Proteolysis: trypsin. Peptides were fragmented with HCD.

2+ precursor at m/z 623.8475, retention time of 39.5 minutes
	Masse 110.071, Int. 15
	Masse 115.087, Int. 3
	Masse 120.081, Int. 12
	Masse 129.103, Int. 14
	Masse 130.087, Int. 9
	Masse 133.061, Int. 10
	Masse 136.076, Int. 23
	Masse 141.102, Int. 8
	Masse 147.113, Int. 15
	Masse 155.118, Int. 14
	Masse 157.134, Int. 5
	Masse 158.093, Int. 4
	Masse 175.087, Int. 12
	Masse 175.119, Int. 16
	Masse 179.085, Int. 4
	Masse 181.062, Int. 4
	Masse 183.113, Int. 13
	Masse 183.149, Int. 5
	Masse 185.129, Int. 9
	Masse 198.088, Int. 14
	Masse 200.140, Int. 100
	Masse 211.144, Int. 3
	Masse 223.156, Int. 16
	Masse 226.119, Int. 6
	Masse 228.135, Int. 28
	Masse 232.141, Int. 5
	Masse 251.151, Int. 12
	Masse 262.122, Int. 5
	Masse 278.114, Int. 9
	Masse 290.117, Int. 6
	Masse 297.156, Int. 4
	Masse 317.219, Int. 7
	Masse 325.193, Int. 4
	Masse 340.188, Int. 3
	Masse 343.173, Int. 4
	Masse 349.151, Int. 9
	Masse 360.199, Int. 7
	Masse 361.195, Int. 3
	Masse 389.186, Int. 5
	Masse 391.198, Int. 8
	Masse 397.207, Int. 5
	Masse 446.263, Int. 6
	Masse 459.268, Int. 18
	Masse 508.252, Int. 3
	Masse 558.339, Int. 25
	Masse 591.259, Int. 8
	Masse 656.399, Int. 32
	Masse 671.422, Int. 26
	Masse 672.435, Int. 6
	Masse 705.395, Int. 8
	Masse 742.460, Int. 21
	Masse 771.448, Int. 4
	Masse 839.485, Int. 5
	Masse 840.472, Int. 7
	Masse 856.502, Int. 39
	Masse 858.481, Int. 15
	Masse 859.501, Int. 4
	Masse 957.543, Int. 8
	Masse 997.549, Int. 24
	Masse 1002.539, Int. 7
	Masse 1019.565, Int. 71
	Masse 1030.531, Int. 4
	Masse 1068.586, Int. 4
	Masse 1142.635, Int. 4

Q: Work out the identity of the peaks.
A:
- y1, 175.12
- y2, 232.14
- y3, 360.20
- y4, 459.27
- y5, 558.34
- y6, 671.42
- y7, 742.46
- y8, 856.50
- y9, 1019.57
- b2, 228.14
- b3, 391.20
- y1-NH3, 158.09
- y3-NH3, 343.17
- y9-NH3, 1002.54
- b9-H2O, 997.55
- a2, 200.14
- int. AL-CO, 157.13
- int. AL, 185.13
- int. YN, 278.11
- int. YNA, 349.15
- imm(Y), 136.08

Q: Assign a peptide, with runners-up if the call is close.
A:
1. NIYNALVVQGR (very high)

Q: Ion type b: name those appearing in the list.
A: b2 and b3.